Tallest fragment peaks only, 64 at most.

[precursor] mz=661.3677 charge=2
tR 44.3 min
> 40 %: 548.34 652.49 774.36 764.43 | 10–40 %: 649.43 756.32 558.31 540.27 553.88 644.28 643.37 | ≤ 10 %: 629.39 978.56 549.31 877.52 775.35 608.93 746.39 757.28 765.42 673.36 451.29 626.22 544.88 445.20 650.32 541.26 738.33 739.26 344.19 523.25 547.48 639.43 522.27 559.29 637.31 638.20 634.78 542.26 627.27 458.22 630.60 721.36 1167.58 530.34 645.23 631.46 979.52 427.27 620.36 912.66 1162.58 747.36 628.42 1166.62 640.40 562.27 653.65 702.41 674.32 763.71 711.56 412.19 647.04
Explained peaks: [(344.19, "b3"), (445.20, "b4"), (451.29, "y1"), (540.27, "b5-H2O"), (548.34, "y2"), (549.31, "y2 13C"), (553.88, "y7++"), (558.31, "b5"), (559.29, "b5 13C"), (649.43, "y3"), (650.32, "y3 13C"), (652.49, "precursor-H2O++"), (673.36, "b6"), (674.32, "b6 13C"), (756.32, "b7-H2O"), (764.43, "y4"), (765.42, "y4 13C"), (774.36, "b7"), (775.35, "b7 13C"), (877.52, "y5"), (978.56, "y6"), (979.52, "y6 13C")]
Candidate: SQQTLDTPK[+304.2071]
Match probability: 0.99
Other contenders: none in contention
PTMs: a TMTpro tag on K9 | Formula: C50[13C]7H97N13[15N]2O20 | Calculated mass: 1320.7210 Da | Cleavages seen: 7 of 8 | Protein: Ubiquitin-associated protein 2 (UBAP2, Q5T6F2) | Protein's organism: Homo sapiens | Order taken from the database: S1-Q2

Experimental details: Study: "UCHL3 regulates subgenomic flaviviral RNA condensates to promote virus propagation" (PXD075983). The sample analysed here came from Homo sapiens. The study asks which host proteins associate with Zika virus subgenomic flaviviral RNA (sfRNA) during infection. HEK293 cells expressing a BoxB-tagged sfRNA or a control RNA motif together with the BASU biotin ligase were infected with Zika virus or mock-infected, and biotinylated proteins were captured on streptavidin and quantified by isobaric-labelled LC-MS/MS. Protein cleavage by trypsin. Instrument: Q Exactive HF (fragmentation by CID). Fragments were measured at unit resolution, so match them within 0.5 m/z.